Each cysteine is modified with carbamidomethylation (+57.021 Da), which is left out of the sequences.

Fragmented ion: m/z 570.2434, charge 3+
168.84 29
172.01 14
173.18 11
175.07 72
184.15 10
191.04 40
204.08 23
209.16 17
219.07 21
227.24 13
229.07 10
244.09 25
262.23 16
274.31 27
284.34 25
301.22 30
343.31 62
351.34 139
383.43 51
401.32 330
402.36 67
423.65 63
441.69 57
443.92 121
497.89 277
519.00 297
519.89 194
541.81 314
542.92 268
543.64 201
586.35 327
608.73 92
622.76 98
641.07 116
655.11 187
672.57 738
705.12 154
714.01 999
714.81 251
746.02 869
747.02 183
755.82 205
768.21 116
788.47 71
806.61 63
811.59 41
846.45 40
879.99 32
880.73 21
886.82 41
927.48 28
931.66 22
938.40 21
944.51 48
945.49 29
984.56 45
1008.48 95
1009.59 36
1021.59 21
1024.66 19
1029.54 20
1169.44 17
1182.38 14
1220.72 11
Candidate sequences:
1. SMM(+15.99)GDREGQHYPER, probability 0.99
Intensity explained: 43%; Backbone bonds with an ion: 7 of 13; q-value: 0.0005; From protein: Scaffold attachment factor B1 (Safb, D3YXK2); Taxon: Mus musculus; Precursor neutral mass: 1707.708 Da
Assignments: 175.07: y1, 401.32: y3, 351.34: y5(2+), 443.92: y7(2+), 586.35: y9(2+), 672.57: y11(2+), 746.02: y12(2+), 497.89: y12(3+), 219.07: b2, 1008.48: b9, 655.11: b11(2+), 768.21: b13(2+), 191.04: a2, 402.36: y3 iso1, 1009.59: b9 iso1

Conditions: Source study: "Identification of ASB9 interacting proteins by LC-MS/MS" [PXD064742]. Organism(s): Mus musculus. The sample: material: testis lysate; treatment: immunoprecipitation with anti-ASB9 antibody; extract: ASB9 immunoprecipitate, in-gel digest. Enzymatic digestion was performed using trypsin. The instrument in this experiment was LTQ Orbitrap Velos. The fragment scans are low resolution (about ±0.5 m/z).